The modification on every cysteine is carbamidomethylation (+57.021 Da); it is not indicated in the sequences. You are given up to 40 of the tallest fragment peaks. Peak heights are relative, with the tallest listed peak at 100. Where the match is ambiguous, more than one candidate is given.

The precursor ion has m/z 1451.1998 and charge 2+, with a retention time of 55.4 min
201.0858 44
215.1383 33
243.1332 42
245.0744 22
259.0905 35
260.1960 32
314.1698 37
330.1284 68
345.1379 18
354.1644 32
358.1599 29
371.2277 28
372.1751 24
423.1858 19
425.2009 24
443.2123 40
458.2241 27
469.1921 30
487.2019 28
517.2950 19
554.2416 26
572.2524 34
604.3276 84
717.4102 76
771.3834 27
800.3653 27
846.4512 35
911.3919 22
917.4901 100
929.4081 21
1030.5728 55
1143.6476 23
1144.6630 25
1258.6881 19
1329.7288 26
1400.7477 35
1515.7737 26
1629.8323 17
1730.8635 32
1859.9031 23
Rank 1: EIAEELDELETNDAADIIAELSQEIK
P(correct): 0.99
Mods: none; Precursor error: -6.1 ppm; Backbone bonds with an ion: 21 of 25; Taxon: Flavobacterium johnsoniae; Observed mass: 2900.385 Da
Ion assignments:
260.1960: y2 +IK
517.2950: y4 +QE
604.3276: y5 +S
717.4102: y6 +L
846.4512: y7 +E
917.4901: y8 +A
1030.5728: y9 +I
1143.6476: y10 +I
1258.6881: y11 +D
1329.7288: y12 +A
1400.7477: y13 +A
1515.7737: y14 +D
1629.8323: y15 +N
1730.8635: y16 +T
1859.9031: y17 +E
243.1332: b2 +EI
314.1698: b3 +A
443.2123: b4 +E
572.2524: b5 +E
800.3653: b7 +LD
929.4081: b8 +E
371.2277: y3-H2O
425.2009: b4-H2O
554.2416: b5-H2O
911.3919: b8-H2O
215.1383: a2
201.0858: internal AE
245.0744: internal DE
259.0905: internal EE
330.1284: internal AEE
345.1379: internal ETN
354.1644: internal EEL-H2O
358.1599: internal ELD
372.1751: internal EEL
458.2241: internal LETN
487.2019: internal EELD

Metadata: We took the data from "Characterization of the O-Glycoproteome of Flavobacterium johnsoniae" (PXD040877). The specimen is from Flavobacterium johnsoniae UW101. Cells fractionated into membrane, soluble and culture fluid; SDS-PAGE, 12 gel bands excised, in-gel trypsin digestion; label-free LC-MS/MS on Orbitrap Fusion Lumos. Sample conditions: strain: UW101; material: soluble fraction; extract: SDS-PAGE gel bands, trypsin digest. The protein sample was treated with trypsin for digestion. Instrument: Orbitrap Fusion Lumos.